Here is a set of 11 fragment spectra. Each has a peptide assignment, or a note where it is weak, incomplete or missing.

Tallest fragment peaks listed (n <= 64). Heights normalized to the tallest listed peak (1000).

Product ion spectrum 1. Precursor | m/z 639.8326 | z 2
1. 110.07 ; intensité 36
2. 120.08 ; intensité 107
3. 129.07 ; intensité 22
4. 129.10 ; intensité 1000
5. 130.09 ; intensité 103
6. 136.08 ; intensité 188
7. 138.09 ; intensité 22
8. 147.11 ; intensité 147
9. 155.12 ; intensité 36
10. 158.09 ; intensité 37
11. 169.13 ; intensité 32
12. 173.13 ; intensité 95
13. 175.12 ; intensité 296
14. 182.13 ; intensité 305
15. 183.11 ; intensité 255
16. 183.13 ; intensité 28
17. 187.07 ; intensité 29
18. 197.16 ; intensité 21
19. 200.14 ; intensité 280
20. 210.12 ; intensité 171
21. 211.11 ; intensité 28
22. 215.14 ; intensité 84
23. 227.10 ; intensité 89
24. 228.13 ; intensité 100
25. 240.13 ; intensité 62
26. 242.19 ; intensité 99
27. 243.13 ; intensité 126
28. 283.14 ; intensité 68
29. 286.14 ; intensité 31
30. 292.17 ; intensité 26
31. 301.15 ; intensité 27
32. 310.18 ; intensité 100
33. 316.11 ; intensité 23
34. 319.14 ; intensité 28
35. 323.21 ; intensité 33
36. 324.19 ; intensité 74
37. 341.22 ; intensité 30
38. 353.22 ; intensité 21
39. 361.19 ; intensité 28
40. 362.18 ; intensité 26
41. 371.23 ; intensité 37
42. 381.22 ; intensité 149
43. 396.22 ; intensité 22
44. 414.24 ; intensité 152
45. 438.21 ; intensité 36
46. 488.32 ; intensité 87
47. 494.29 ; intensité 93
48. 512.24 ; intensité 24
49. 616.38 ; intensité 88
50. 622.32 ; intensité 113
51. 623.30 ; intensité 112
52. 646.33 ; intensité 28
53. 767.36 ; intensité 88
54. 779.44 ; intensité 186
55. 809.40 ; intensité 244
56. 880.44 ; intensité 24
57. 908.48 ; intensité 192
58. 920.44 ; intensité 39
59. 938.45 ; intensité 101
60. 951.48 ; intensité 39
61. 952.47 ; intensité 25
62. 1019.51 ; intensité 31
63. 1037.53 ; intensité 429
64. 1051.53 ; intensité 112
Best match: QVLEGEEIAYK
Reliability: 90%
Other possibilities: QLEERERYR (5%)
Ions assigned under the best match:
129.10,y1-H2O
200.14,a2
809.40,y7
136.08,Y immonium
210.12,b2-H2O
381.22,y3
147.11,y1
1051.53,y9
130.09,y1-NH3
938.45,y8
228.13,b2
310.18,y2
494.29,y4
767.36,b7-H2O
324.19,b3-NH3
920.44,y8-H2O
951.48,b9-H2O
323.21,b3-H2O
341.22,b3
211.11,b2-NH3
292.17,y2-H2O
952.47,b9-NH3
880.44,b8-H2O
316.11,EGE internal

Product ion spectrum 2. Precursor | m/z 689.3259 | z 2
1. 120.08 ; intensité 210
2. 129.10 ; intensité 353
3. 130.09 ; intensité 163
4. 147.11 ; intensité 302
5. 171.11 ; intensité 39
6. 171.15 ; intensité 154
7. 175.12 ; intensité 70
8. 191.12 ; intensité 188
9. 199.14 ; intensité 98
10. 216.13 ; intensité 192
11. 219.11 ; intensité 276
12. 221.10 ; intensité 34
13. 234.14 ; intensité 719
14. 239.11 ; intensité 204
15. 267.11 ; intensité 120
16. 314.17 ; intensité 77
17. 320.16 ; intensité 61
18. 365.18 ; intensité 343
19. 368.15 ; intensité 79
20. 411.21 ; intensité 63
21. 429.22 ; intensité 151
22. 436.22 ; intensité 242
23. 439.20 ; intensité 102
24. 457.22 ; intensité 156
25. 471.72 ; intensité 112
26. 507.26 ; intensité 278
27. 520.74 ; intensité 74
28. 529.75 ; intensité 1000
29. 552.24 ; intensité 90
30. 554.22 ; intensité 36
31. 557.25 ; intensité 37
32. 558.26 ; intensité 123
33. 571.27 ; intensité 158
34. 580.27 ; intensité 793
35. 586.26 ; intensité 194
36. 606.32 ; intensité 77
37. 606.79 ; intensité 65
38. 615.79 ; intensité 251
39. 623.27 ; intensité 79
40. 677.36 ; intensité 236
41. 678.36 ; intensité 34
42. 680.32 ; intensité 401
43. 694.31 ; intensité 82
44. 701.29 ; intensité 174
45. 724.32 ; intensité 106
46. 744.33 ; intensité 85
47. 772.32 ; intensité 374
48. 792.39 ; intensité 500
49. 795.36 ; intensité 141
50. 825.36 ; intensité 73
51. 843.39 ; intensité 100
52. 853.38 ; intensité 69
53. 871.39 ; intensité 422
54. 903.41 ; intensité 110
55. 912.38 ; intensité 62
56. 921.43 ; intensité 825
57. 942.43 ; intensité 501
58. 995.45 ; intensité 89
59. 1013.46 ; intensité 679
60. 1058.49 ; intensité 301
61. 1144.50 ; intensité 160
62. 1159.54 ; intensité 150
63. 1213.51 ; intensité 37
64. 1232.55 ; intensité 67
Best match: FATHEDAVAAMSK
Reliability: 99%
Ions assigned:
529.75,y10++
921.43,y9
580.27,y11++
234.14,y2
1013.46,b10
942.43,b9
792.39,y8
871.39,b8
680.32,precursor-H2O++
772.32,b7
129.10,y1-H2O
365.18,y3
147.11,y1
1058.49,y10
507.26,y5
219.11,b2
615.79,y12++
436.22,y4
677.36,y7
120.08,F immonium
239.11,TH internal
586.26,b5
216.13,y2-H2O
191.12,a2
701.29,b6
130.09,y1-NH3
1144.50,b11
571.27,y11-H2O++
457.22,b4
429.22,a4
1159.54,y11
558.26,a5
267.11,HE internal
471.72,b9++
995.45,b10-H2O
744.33,a7
368.15,THE internal
606.32,y6
520.74,y10-H2O++
853.38,b8-H2O
606.79,y12-H2O++
320.16,b3
171.11,AV internal
221.10,TH-H2O internal

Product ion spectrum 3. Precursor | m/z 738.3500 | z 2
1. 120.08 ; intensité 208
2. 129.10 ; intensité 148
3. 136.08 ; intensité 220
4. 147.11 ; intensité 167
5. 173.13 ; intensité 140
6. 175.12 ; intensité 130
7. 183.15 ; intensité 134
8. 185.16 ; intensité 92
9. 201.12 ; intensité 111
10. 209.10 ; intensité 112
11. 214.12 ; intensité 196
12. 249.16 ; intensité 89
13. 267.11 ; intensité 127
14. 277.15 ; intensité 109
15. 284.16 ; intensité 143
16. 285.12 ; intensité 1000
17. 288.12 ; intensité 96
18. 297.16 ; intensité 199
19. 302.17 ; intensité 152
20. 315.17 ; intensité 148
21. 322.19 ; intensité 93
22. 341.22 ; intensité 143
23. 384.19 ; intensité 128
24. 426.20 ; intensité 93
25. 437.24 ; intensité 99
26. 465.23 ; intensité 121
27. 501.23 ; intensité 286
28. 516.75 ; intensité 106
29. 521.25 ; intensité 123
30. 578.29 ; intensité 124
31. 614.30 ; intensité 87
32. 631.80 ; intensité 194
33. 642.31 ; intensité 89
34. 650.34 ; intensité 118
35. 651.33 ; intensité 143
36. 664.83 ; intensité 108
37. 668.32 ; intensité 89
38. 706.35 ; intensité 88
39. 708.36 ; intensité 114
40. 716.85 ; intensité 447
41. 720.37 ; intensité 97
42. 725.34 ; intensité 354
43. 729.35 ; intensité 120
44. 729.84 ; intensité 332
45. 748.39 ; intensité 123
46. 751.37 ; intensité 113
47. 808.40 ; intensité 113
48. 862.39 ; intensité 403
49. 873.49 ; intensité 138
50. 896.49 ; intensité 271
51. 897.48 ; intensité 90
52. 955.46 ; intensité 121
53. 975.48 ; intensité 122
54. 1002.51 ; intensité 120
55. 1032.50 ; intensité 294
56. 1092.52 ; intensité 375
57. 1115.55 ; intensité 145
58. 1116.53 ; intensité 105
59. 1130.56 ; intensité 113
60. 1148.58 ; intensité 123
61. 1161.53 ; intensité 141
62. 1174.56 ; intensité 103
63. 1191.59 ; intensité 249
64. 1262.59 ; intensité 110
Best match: [+43.0058]-GLTEGLHGFHVHE
Reliability: 90%
Ions assigned:
285.12,y2
862.39,y7
1092.52,b10
725.34,y6
729.84,precursor-NH3++
1032.50,y9
501.23,b5
1191.59,b11
120.08,F immonium
297.16,b3-H2O
214.12,b2
631.80,y11++
315.17,b3
1161.53,y10
384.19,y3
267.11,y2-H2O
521.25,y4
975.48,y8
955.46,b9
729.35,precursor-H2O++
751.37,b7
808.40,b8
1262.59,y11
664.83,b12++
516.75,y9++
288.12,TEG internal
426.20,b4-H2O
668.32,y5
614.30,b6

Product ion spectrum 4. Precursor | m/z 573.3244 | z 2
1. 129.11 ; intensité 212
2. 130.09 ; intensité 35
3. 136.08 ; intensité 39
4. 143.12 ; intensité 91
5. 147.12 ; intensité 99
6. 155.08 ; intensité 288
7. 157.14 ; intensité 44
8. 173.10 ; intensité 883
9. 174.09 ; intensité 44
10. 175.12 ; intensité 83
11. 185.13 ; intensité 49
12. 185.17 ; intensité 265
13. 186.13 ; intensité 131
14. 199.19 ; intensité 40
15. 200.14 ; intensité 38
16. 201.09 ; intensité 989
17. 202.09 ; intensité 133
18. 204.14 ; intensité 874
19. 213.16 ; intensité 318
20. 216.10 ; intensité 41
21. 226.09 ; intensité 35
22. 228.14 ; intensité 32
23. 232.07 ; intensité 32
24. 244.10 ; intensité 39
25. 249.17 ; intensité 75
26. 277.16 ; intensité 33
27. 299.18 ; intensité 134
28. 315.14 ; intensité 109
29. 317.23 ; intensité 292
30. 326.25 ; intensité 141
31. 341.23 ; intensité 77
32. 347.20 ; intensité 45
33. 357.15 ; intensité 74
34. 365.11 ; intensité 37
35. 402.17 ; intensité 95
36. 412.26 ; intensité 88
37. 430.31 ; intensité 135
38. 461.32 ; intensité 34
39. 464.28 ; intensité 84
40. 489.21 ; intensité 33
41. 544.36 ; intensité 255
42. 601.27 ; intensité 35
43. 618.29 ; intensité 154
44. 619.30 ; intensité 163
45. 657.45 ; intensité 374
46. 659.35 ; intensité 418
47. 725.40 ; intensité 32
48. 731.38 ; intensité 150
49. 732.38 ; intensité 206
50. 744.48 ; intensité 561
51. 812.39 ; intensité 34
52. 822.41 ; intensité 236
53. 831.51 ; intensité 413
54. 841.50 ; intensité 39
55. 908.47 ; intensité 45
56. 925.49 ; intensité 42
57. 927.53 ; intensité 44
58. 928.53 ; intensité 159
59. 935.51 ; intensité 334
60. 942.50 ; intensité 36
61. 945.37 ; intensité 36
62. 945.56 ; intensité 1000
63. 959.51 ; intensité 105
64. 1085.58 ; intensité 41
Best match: [+43.0058]-RDSSARLLGK
Reliability: 99%
Ions assigned:
744.48,y7
831.51,y8
657.45,y6
928.53,y9-H2O
315.14,b2
147.12,y1
402.17,b3
925.49,b8-NH3
942.50,b8
812.39,b7-NH3
489.21,b4

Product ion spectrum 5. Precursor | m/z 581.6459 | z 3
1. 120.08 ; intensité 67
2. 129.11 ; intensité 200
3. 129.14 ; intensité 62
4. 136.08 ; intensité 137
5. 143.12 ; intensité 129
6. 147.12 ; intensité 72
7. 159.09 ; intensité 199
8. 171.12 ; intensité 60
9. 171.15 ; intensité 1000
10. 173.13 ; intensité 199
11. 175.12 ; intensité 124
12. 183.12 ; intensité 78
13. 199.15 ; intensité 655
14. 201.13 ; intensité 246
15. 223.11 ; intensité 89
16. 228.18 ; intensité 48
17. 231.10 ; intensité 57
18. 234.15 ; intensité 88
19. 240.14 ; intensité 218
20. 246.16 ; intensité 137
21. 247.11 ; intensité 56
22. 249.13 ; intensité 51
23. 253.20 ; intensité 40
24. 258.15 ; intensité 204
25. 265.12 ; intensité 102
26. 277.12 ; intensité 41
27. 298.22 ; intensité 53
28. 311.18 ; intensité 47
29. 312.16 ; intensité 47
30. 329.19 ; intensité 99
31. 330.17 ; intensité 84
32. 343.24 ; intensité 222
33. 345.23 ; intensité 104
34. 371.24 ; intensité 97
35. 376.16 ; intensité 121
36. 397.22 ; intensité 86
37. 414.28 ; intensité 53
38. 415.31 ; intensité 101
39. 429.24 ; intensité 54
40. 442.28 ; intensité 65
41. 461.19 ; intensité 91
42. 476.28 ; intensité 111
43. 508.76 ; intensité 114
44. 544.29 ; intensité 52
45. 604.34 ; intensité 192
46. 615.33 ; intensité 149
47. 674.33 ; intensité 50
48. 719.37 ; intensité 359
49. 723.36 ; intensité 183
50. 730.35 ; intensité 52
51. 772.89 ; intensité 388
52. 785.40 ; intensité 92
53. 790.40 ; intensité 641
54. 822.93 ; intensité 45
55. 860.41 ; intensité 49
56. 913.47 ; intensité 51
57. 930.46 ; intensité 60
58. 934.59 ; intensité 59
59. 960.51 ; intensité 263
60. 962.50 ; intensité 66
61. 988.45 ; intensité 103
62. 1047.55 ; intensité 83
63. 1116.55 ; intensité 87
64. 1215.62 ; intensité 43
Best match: [+42.0106]-RLDRLSGLADQMVAR
Reliability: 60%
Other possibilities: EQQKTLQEQGERLR (5%)
Another sequence also explains some of the peaks.
Ions assigned under the best match:
345.23,y3

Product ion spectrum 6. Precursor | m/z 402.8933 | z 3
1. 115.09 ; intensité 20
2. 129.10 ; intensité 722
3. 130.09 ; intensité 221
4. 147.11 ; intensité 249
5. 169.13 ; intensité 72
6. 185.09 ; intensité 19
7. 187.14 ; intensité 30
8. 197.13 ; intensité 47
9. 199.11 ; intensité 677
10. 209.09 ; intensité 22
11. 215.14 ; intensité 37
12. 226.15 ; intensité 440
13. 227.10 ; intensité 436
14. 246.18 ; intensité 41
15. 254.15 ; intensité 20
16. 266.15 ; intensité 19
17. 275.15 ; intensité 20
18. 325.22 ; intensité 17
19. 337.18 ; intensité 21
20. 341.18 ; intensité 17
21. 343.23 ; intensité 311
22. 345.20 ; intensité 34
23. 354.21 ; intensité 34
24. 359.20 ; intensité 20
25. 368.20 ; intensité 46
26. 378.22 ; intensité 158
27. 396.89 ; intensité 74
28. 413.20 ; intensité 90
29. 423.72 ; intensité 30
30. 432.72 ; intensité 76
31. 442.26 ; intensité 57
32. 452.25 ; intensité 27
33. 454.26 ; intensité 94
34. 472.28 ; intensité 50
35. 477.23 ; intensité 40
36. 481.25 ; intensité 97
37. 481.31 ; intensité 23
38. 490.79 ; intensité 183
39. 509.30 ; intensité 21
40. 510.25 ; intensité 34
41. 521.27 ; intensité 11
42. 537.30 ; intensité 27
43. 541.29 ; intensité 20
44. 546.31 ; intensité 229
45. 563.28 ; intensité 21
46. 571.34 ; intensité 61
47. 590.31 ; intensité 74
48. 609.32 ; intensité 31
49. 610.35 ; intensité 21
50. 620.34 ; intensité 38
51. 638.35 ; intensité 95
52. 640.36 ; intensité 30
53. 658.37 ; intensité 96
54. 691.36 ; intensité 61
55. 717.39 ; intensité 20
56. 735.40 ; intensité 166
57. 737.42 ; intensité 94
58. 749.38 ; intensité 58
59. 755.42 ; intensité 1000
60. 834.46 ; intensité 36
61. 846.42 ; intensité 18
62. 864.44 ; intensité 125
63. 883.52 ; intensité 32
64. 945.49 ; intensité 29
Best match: PEPKPSVEPVK
Reliability: 99%
Ions assigned:
755.42,y7
129.10,y1-H2O
199.11,a2
226.15,PK internal
227.10,b2
343.23,y3
147.11,y1
546.31,y10-H2O++
130.09,y1-NH3
490.79,y9++
735.40,b7
378.22,y7++
864.44,b8
481.25,b9++
658.37,y6
638.35,PKPSVE internal
454.26,y4-H2O
737.42,y7-H2O
413.20,PSVE internal
432.72,b8++
396.89,precursor-H2O+++
169.13,PV-CO internal
571.34,y5
442.26,y8++
472.28,y4
197.13,PV internal
368.20,b7++
246.18,y2
510.25,PSVEP internal
883.52,y8
609.32,PSVEPV internal
640.36,y6-H2O
423.72,b8-H2O++
452.25,b4
209.09,b2-H2O
509.30,PKPSV internal
275.15,b5++
717.39,b7-H2O
359.20,b7-H2O++
266.15,b5-H2O++
185.09,PS internal
325.22,y3-H2O

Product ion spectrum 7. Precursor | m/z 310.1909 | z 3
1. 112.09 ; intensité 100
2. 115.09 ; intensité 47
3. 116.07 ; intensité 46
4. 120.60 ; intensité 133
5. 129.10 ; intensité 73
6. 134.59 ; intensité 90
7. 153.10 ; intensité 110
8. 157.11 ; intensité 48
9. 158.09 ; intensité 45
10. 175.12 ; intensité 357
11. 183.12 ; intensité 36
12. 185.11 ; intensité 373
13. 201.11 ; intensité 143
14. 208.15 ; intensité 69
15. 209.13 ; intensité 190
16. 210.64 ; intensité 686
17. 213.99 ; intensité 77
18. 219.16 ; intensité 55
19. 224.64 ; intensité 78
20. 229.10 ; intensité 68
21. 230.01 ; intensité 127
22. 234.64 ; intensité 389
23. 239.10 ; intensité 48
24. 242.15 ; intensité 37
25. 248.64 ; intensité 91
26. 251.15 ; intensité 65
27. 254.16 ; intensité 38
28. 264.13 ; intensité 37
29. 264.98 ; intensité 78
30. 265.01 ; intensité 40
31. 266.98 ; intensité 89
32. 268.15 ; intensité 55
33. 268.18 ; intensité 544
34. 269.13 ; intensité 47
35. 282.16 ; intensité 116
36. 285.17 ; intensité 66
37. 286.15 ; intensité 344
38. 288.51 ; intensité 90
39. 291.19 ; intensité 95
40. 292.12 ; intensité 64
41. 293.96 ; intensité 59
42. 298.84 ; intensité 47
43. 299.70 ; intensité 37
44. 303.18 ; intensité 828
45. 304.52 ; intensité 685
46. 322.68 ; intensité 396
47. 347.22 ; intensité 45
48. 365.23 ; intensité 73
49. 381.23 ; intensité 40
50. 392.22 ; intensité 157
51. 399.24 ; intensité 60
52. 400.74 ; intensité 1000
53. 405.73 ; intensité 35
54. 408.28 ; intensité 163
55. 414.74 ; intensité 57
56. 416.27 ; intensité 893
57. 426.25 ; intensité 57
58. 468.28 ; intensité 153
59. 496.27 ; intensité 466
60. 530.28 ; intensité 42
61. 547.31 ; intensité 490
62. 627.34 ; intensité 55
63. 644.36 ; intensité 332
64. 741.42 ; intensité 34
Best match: KRPMLQR
Reliability: 99%
Ions assigned:
400.74,y6++
416.27,y3
303.18,y2
304.52,precursor-NH3+++
268.18,b2-NH3
547.31,y4
496.27,b4-NH3
322.68,y5++
175.12,y1
286.15,y2-NH3
644.36,y5
392.22,y6-NH3++
201.11,PM-CO internal
112.09,R-NH3 immonium
248.64,b4-NH3++
134.59,b2-NH3++
365.23,b3-NH3
229.10,PM internal
285.17,y2-H2O
399.24,y3-NH3
157.11,y1-H2O
158.09,y1-NH3
530.28,y4-NH3
254.16,RP internal
242.15,LQ internal
183.12,b3-NH3++

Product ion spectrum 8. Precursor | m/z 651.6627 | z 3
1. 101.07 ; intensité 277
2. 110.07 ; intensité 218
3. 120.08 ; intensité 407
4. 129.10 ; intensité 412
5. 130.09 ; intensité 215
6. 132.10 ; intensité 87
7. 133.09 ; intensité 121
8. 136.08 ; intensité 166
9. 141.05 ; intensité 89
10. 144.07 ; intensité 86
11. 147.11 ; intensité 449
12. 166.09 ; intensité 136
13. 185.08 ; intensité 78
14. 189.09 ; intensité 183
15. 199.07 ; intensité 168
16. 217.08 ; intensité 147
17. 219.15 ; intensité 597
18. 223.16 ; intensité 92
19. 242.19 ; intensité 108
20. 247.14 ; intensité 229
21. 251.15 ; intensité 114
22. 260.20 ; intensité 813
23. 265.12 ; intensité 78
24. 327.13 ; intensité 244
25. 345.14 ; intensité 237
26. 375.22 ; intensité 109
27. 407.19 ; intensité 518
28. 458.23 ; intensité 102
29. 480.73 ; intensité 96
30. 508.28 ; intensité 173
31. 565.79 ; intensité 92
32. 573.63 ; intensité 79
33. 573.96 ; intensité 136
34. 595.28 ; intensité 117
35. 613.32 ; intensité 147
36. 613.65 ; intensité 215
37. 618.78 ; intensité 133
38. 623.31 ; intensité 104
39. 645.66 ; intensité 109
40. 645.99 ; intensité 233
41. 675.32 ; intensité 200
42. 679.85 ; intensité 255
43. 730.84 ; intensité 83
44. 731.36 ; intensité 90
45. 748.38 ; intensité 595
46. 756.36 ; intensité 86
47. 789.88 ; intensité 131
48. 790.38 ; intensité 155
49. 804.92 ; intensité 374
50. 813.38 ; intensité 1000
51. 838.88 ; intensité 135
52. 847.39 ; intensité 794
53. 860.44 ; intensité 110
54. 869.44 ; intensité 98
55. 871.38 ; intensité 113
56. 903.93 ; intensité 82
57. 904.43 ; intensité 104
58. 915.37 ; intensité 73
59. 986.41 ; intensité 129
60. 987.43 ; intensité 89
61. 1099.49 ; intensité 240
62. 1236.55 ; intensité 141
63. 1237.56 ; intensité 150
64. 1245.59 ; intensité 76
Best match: DTQLHLDDAIRGQDDLK
Reliability: 99%
Ions assigned:
260.20,y2
847.39,b15++
748.38,y13++
147.11,y1
129.10,y1-H2O
804.92,y14++
101.07,Q immonium
679.85,y12++
327.13,b3-H2O
345.14,b3
645.99,precursor-H2O+++ 13C
110.07,H immonium
613.65,y16+++ 13C
130.09,y1-NH3
675.32,y6
189.09,a2
508.28,y9++
199.07,b2-H2O
790.38,b14++ 13C
613.32,y16+++
217.08,b2
838.88,b15-NH3++
789.88,b14++
595.28,b5
251.15,LH internal
860.44,y15-NH3++
645.66,precursor-H2O+++
375.22,y3
242.19,y2-H2O
904.43,b16++ 13C
623.31,y11++
458.23,b4
223.16,LH-CO internal
565.79,y10++
903.93,b16++

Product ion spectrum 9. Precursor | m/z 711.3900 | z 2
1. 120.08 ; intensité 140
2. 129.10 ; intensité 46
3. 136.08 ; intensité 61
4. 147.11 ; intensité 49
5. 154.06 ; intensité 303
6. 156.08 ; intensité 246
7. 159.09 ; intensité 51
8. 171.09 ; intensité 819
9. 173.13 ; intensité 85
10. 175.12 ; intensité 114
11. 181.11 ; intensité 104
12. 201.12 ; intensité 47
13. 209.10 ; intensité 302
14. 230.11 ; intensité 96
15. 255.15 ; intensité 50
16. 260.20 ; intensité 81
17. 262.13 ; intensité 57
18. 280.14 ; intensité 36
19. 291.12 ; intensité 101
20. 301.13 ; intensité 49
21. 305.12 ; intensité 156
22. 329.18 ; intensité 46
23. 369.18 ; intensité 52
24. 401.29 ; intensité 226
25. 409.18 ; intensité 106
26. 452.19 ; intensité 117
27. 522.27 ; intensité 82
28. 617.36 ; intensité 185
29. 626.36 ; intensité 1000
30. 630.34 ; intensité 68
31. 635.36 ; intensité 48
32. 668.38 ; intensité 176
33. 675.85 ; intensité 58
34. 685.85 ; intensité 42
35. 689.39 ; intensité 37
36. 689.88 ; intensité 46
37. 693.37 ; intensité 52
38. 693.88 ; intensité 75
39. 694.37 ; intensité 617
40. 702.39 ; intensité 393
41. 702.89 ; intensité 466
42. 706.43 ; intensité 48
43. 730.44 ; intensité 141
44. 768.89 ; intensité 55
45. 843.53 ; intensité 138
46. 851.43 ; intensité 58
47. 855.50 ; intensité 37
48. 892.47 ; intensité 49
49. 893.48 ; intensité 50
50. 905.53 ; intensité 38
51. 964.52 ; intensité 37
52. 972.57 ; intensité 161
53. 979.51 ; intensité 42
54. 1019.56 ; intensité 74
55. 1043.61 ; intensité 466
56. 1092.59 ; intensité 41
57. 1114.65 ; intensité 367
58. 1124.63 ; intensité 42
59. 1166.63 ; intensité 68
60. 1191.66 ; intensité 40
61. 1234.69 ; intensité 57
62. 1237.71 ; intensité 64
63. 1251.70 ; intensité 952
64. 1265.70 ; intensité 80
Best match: [+42.0106]-QHAAEIITDLLR
Reliability: 99%
Ions assigned:
626.36,y11++
1251.70,y11
1043.61,y9
702.89,precursor-H2O++ 13C
702.39,precursor-H2O++
1114.65,y10
209.10,HA internal
401.29,y3
617.36,y5
972.57,y8
730.44,y6
843.53,y7
175.12,y1
409.18,HAAE internal
181.11,HA-CO internal
280.14,a2

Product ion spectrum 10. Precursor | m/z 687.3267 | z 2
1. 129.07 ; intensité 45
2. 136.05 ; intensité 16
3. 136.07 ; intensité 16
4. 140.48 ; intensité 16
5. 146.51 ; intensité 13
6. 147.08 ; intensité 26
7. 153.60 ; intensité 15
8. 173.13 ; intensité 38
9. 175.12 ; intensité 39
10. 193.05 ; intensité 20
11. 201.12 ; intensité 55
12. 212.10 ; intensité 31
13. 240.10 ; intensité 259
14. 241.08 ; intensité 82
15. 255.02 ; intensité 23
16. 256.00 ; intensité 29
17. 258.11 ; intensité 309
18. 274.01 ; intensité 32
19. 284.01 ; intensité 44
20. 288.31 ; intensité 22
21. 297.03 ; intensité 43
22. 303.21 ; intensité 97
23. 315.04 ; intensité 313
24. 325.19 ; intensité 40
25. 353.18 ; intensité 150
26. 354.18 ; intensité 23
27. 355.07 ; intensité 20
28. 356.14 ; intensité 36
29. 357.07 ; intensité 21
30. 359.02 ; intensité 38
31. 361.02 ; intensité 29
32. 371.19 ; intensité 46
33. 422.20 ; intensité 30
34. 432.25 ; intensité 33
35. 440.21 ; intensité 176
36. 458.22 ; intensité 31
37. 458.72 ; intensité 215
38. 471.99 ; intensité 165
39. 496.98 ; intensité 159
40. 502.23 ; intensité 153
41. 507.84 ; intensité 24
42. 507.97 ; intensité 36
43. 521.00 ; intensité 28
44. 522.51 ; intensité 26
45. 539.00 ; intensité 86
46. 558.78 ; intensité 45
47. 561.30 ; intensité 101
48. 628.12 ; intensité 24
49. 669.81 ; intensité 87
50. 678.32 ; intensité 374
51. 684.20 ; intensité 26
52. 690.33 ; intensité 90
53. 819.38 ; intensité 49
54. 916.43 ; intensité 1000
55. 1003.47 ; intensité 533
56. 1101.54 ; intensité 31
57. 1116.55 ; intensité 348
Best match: EQLSPEEEEKR
Reliability: 99%
Ions assigned:
916.43,y7
1003.47,y8
678.32,precursor-H2O++
1116.55,y9
258.11,b2
240.10,b2-H2O
458.72,y7++
440.21,b4-H2O
502.23,y8++
353.18,b3-H2O
561.30,y4
303.21,y2
690.33,y5
241.08,b2-NH3
201.12,LS internal
819.38,y6
371.19,b3
558.78,y9++
175.12,y1
173.13,LS-CO internal
432.25,y3
458.22,b4

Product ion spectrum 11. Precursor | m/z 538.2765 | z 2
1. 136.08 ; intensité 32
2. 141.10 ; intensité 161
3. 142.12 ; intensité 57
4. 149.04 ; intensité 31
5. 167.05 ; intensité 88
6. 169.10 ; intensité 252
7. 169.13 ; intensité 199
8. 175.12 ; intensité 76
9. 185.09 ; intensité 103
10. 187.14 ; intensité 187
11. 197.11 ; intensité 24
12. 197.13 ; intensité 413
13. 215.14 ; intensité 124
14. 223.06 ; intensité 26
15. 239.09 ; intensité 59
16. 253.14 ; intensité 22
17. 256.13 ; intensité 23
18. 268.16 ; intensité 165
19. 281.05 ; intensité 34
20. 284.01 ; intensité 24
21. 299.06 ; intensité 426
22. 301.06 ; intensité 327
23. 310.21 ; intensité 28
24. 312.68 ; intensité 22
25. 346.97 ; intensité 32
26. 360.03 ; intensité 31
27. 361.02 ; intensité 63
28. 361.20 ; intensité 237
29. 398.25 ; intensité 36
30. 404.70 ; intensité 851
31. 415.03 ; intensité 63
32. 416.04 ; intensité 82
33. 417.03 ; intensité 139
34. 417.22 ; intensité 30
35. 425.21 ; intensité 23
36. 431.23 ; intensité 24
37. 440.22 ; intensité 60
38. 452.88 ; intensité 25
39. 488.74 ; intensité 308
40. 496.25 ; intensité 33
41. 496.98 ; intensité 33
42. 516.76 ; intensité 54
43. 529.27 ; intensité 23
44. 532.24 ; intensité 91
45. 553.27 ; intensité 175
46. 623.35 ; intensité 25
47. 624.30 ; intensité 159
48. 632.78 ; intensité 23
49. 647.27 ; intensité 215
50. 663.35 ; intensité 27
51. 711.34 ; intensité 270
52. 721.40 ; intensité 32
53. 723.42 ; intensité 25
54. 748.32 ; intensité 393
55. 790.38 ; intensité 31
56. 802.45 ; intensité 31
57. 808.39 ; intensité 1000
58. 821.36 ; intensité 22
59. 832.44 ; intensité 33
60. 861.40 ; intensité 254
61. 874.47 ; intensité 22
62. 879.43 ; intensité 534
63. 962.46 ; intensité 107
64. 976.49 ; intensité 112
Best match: VPAPSAGAYSR
Reliability: 99%
Ions assigned:
808.39,y8
404.70,y8++
879.43,y9
197.13,b2
488.74,y10++
711.34,y7
169.10,PA internal
169.13,a2
553.27,y5
268.16,b3
141.10,PA-CO internal
624.30,y6
976.49,y10
185.09,PS internal
175.12,y1
440.22,y9++
496.25,y4
136.08,Y immonium
790.38,y8-H2O
256.13,APS internal
529.27,precursor-H2O++
425.21,y3

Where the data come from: Derived from Homo sapiens. Fragmentation mode: HCD.